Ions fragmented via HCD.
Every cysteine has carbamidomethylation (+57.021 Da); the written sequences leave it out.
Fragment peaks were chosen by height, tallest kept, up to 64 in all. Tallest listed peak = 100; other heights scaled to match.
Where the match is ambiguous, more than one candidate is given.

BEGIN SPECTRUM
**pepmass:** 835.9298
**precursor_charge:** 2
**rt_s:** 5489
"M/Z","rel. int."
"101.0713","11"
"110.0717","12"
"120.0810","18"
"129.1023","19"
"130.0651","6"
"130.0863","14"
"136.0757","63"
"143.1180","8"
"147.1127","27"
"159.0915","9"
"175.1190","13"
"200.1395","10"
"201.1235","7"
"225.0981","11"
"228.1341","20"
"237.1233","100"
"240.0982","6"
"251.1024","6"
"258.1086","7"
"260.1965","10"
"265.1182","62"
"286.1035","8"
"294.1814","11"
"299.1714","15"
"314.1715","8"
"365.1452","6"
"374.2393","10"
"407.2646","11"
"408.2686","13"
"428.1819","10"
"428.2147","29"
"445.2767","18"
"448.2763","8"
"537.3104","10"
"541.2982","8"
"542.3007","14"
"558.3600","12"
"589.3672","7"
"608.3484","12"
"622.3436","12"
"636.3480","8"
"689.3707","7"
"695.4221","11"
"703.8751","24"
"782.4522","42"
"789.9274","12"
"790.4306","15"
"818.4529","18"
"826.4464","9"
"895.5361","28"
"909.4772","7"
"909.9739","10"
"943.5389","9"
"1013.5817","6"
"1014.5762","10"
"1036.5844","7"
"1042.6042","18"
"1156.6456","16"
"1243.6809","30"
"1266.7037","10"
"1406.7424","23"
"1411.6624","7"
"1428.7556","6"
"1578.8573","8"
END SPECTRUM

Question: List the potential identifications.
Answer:
1. TYYSNFISHLANIK, very high, 99%

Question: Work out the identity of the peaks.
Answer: {"110.0717": "imm H", "120.0810": "imm F", "129.1023": "y1-H2O", "130.0863": "y1-NH3", "136.0757": "imm Y", "147.1127": "y1", "200.1395": "internal NI-CO", "201.1235": "internal IS", "225.0981": "internal SH", "228.1341": "internal NI", "237.1233": "a2", "251.1024": "internal YS", "260.1965": "y2", "265.1182": "b2", "299.1714": "internal LAN", "365.1452": "internal YSN", "374.2393": "y3", "428.1819": "b3", "445.2767": "y4", "448.2763": "y8++", "558.3600": "y5", "622.3436": "y11++", "695.4221": "y6", "703.8751": "y12++", "782.4522": "y7", "895.5361": "y8", "1042.6042": "y9", "1156.6456": "y10", "1243.6809": "y11", "1406.7424": "y12", "1411.6624": "b12"}

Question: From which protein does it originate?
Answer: Carbonic anhydrase 6 (CA6, P23280), residues 175 to 188.